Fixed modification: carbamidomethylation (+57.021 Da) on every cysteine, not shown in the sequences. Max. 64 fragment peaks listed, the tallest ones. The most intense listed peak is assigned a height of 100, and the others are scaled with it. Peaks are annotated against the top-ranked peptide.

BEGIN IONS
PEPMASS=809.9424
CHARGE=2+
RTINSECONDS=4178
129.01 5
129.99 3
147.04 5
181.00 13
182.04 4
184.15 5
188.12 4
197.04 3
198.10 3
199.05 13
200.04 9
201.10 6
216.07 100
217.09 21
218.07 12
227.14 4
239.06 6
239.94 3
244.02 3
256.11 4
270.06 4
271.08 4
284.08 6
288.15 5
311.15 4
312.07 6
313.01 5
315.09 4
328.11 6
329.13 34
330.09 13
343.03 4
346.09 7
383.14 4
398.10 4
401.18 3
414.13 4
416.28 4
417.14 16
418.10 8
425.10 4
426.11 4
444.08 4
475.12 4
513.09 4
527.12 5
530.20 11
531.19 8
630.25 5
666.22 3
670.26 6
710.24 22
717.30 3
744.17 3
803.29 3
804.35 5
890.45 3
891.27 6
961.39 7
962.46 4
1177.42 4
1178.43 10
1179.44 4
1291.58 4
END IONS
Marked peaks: {"147.04": "y1", "218.07": "y2", "418.10": "y4", "531.19": "y5", "630.25": "y6", "717.30": "y7", "804.35": "y8", "1177.42": "y12", "216.07": "b2", "329.13": "b3", "129.01": "y1-H2O", "401.18": "y4-NH3", "198.10": "b2-H2O", "199.05": "b2-NH3", "311.15": "b3-H2O", "312.07": "b3-NH3", "425.10": "b4-NH3", "710.24": "b7-H2O", "188.12": "a2", "414.13": "a4", "961.39": "a10"}
First choice: SQILSQASSSVLAQ[+0.9840]AK
Probability correct: 55%
Next best: none
Precursor neutral mass: 1617.870 Da

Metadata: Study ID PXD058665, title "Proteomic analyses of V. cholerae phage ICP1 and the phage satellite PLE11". Species listed for the study: Vibrio cholerae O1 biovar El Tor str. N16961 and Vibrio phage ICP1_2006_E. Sample conditions: strain: ICP1_2006_Dha_E deltaCRISPR deltacas2-3; material: purified ICP1 virions; genotype: PLE-negative host; treatment: infection with ICP1_2006_Dha_E deltaCRISPR deltacas2-3 at MOI 2.5. Protease used: trypsin. Data were collected with HCD fragmentation on Orbitrap Fusion Lumos. Fragments were measured at unit resolution, so match them within 0.5 m/z.